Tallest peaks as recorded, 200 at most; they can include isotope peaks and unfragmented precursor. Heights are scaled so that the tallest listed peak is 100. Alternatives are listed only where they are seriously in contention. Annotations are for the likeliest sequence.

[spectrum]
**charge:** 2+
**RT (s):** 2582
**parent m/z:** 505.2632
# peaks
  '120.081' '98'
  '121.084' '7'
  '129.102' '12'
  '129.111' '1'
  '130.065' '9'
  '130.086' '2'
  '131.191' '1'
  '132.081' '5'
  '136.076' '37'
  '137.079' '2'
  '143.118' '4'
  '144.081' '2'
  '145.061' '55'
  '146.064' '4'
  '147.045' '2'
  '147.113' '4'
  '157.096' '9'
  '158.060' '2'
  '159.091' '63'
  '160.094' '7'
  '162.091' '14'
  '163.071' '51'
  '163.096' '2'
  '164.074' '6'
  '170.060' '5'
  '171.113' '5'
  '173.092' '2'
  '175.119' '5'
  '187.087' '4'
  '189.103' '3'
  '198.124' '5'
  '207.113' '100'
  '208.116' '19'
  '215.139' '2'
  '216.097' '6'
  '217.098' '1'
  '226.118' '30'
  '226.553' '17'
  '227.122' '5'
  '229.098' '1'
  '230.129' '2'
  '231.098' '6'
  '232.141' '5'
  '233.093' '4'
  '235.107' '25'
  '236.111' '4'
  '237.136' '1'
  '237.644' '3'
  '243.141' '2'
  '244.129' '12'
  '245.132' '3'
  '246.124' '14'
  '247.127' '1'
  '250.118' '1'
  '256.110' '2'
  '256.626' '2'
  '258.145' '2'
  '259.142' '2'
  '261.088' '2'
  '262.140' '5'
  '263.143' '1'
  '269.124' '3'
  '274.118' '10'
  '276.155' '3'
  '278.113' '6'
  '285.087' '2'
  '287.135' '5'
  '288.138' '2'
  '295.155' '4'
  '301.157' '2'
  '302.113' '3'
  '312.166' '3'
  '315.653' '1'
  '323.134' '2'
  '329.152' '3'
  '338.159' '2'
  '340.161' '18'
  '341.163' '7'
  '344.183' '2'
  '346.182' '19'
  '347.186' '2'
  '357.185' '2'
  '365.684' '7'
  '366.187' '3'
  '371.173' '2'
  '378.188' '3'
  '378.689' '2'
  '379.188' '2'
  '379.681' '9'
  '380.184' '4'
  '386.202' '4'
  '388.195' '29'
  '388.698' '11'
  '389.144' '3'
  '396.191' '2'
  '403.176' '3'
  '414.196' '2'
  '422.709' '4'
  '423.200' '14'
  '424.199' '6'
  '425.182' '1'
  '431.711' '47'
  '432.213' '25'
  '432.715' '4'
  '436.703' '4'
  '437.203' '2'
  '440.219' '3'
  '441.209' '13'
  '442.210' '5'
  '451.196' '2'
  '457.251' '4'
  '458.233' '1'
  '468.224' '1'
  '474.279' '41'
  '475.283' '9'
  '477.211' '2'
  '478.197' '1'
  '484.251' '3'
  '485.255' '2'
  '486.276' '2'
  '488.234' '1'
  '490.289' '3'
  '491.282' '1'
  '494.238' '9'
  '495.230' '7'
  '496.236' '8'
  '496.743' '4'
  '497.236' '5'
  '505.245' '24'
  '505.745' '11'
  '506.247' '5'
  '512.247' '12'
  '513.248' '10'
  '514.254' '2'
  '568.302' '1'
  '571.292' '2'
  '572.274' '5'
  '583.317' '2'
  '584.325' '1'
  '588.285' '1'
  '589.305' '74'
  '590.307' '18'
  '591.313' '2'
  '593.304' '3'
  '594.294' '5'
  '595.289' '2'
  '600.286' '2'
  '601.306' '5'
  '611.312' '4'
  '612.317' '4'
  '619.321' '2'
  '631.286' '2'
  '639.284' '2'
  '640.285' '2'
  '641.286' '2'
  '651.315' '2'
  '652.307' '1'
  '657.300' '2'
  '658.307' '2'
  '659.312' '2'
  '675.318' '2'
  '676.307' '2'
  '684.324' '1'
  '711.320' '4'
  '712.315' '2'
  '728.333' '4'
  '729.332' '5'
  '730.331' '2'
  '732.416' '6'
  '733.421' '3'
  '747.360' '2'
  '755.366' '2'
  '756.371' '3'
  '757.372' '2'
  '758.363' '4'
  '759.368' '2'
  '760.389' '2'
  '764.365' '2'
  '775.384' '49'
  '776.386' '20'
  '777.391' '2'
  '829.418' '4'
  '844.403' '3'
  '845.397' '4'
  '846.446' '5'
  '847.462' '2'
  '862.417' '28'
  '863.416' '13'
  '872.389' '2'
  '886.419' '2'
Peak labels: 147.113 (y1); 276.155 (y2); 490.289 (y4); 619.321 (y5); 732.416 (y6); 846.446 (y7); 278.113 (b2); 129.102 (y1-H2O); 130.086 (y1-NH3); 258.145 (y2-H2O); 237.136 (y4-NH3^2+); 829.418 (y7-NH3); 261.088 (b2-NH3); 845.397 (b7-H2O); 250.118 (a2); 136.076 (immonium Y); 137.079 (immonium Y 13C); 733.421 (y6 13C)
Leading candidate: YNLETIEK (more likely than not)

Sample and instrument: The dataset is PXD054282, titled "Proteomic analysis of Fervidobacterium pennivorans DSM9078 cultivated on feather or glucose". The sample was taken from Fervidobacterium pennivorans DSM 9078. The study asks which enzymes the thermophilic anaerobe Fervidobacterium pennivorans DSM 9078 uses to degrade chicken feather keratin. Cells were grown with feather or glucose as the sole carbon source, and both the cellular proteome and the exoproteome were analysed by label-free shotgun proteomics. Conditions of this sample: strain: DSM 9078; genome: CP003260. The enzyme used for digestion was trypsin. MS instrument: Orbitrap Exploris 480.